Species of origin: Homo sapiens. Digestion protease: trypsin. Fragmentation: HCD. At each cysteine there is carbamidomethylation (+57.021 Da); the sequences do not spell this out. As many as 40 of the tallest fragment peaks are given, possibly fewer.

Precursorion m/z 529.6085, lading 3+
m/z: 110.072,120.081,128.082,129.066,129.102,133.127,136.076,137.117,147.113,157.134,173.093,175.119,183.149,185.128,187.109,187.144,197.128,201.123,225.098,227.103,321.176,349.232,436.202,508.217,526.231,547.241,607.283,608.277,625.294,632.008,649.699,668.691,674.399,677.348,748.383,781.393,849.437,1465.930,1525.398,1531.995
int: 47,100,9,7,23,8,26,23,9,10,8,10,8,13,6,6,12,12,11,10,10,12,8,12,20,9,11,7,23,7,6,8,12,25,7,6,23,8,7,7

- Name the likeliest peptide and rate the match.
  HSVDSVLTALQDSSK (prob. 99%)

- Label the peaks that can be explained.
  imm. H at 110.072, y6 at 677.348, b6 at 625.294, y8 at 849.437, y1-H2O at 129.102, b5 at 526.231, b5-H2O at 508.217, b6-H2O at 607.283, b2 at 225.098, y3 at 321.176, y1 at 147.113, y5-NH3 at 547.241, y4 at 436.202, y7 at 748.383